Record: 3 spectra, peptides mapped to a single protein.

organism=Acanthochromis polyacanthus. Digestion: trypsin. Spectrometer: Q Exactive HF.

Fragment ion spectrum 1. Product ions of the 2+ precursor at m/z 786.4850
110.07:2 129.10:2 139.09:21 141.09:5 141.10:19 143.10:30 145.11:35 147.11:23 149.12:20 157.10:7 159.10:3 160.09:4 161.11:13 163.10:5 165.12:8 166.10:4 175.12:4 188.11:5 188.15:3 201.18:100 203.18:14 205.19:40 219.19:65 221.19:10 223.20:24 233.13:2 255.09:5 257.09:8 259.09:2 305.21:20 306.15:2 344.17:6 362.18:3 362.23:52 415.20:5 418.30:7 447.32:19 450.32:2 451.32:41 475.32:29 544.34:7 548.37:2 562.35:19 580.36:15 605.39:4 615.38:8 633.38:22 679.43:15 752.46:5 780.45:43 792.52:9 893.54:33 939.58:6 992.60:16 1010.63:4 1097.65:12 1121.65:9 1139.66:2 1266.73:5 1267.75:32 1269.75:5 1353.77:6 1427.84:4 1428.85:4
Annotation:
y1 +K(itraq8)	451.32
y2 +E	580.36
y3 +V	679.43
y4 +I	792.52
y5 +F	939.58
y6 +A	1010.63
y7 +S	1097.65
b1 +(itraq8)-G	362.23
b2 +I	475.32
b3 +S	562.35
b4 +A	633.38
b5 +F	780.45
b6 +I	893.54
b7 +V	992.60
b8 +E	1121.65
b3-H2O	544.34
b4-H2O	615.38
a2	447.32
a4	605.39
a5	752.46
int(SAF)	306.15
whole tag	305.21
Possible identities:
1) (itraq8)-GISAFIVEK(itraq8): 99%

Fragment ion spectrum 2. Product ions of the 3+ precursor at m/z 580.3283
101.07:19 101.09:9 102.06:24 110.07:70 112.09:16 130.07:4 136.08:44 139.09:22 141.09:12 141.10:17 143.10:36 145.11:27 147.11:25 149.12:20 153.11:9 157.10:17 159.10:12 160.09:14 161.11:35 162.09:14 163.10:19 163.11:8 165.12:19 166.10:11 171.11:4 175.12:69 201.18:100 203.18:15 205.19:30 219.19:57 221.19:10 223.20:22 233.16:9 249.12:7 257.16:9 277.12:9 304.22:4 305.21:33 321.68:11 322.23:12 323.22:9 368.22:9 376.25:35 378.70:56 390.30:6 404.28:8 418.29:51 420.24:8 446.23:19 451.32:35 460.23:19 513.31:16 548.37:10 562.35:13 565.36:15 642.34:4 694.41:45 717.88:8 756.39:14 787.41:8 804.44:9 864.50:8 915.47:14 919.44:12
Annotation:
y1 +R	175.12
y7	804.44
b1 +(itraq8)-L	418.29
b2 +F	565.36
b3 +E	694.41
b5 +IG	864.50
y7-NH3	787.41
y9-NH3	915.47
a1	390.30
Imm-E	102.06
Imm-R-NH3	112.09
whole tag	305.21
Possible identities:
1) (itraq8)-LFEIGAGTSEVRR: 99%

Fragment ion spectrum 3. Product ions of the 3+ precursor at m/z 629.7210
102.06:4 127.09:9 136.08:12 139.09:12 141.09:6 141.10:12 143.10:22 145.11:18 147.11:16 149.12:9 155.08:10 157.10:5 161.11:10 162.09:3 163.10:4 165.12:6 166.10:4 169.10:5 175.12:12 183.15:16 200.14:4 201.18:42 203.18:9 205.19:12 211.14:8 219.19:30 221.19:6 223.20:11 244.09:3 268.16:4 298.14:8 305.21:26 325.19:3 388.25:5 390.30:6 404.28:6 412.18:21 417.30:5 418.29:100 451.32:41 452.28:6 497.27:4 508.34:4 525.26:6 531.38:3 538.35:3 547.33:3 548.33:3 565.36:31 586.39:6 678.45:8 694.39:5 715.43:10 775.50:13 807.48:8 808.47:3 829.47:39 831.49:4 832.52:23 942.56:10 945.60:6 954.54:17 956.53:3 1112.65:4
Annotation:
y1 +K(itraq8)	451.32
y2 +N	565.36
y3 +L	678.45
y4 +P	775.50
y4^2+	388.25
y5 +G	832.52
y6 +L	945.60
b1 +(itraq8)-I	418.29
b3 +PA	586.39
b4 +E	715.43
b5 +N	829.47
b6 +I	942.56
b8 +LG	1112.65
y2-NH3	548.33
a1	390.30
int(LGP)	268.16
int(PAE)	298.14
int(PLN)	325.19
int(PAEN)	412.18
int(PAENI)	525.26
Imm-E	102.06
whole tag	305.21
Possible identities:
1) (itraq8)-IPAENILGPLNK(itraq8): 99%

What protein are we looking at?
Isovaleryl-CoA dehydrogenase, mitochondrial (A0A3Q1G4K4).

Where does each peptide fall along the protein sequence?
GISAFIVEK (215-223), IPAENILGPLNK (254-265), LFEIGAGTSEVRR (393-405).

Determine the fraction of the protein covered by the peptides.
Sequence coverage: 34/417 residues, 8%.